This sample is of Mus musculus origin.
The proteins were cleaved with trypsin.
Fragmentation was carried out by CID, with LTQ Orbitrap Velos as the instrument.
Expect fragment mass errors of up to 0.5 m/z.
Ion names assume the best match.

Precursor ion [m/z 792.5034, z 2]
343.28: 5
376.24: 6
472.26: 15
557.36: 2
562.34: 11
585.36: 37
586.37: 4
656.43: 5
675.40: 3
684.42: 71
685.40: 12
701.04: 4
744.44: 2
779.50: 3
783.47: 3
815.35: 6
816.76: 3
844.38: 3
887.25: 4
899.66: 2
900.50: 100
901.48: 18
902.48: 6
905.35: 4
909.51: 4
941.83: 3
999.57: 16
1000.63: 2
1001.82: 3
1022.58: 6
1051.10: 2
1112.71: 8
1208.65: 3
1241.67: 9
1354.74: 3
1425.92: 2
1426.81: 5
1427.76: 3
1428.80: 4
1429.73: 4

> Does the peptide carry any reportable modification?
Yes. To report: a TMT 6/10/11-plex tag on the N-terminus and a TMT 6/10/11-plex tag on K9.

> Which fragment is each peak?
376.24 y_1, 562.34 y_2, 675.40 y_3, 900.50 y_5, 999.57 y_6, 1112.71 y_7, 1241.67 y_8, 343.28 b_1, 472.26 b_2, 585.36 b_3, 684.42 b_4, 909.51 b_6, 1022.58 b_7, 1208.65 b_8, 557.36 a_3, 656.43 a_4, 783.47 p-H2O^2, 586.37 b_3+i, 685.40 b_4+i, 901.48 y_5+i, 1000.63 y_6+i

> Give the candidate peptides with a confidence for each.
#1 [+229.1629]-LELVPQIWK[+229.1629] [99%]

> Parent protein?
Small ribosomal subunit protein mS39 (Ptcd3, Q14C51), residues 506 to 514.

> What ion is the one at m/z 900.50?
m/z 900.50, ion y_5, the last 5 residues (PQIWK), charge 1+.

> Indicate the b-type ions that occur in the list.
b1, b2, b3, b4, b6, b7 and b8.

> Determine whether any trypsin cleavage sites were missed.
Missed cleavages: none.